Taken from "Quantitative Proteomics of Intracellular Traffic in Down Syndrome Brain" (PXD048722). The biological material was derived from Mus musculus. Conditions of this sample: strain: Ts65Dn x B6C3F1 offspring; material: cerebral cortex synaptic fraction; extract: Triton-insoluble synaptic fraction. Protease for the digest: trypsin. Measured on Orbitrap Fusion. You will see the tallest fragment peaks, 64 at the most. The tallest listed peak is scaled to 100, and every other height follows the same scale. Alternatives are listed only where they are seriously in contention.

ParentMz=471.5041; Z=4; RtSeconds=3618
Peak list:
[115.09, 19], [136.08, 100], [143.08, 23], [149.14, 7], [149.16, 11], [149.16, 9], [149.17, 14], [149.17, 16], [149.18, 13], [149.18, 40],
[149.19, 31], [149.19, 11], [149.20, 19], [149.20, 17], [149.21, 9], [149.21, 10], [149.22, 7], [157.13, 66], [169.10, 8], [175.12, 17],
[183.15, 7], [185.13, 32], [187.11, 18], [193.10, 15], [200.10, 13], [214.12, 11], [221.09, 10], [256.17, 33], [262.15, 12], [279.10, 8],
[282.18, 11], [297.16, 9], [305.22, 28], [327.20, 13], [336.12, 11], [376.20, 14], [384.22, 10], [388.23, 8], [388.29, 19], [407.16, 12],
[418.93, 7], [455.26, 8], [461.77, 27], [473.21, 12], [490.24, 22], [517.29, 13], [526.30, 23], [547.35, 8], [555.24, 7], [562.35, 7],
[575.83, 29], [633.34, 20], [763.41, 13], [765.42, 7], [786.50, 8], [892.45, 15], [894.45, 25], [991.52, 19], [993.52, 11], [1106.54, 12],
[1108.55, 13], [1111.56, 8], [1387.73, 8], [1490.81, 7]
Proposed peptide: ALAAAGYDVEK[TMTpro]NNSR - 99%
Chemical formula: C74[13C]7H132N22[15N]2O27; Mass error: +0.2 ppm; Intensity explained: 58%; Observed mass: 1881.987 Da; Stretches of unproven order: A1-L2, A5-G6
Peak assignments: int. AA-CO (115.09) | immonium Y (136.08) | int. AA (143.08) | a2 (157.13) | y1 (175.12) | b2 (185.13) | int. GY-CO (193.10) | int. AAG (200.10) | int. AAA (214.12) | int. GY (221.09) | b3 (256.17) | y2 (262.15) | int. YD (279.10) | cleaved tag (305.22) | b4 (327.20) | int. GYD (336.12) | y3 (376.20) | y7³⁺ (384.22) | int. AGYD (407.16) | b6 (455.26) | y5²⁺ (461.77) | y4-NH3 (473.21) | y4 (490.24) | y6-H2O²⁺ (517.29) | y6²⁺ (526.30) | int. K[TMTpro]N (547.35) | int. EK[TMTpro] (562.35) | y7²⁺ (575.83) | y8²⁺ (633.34)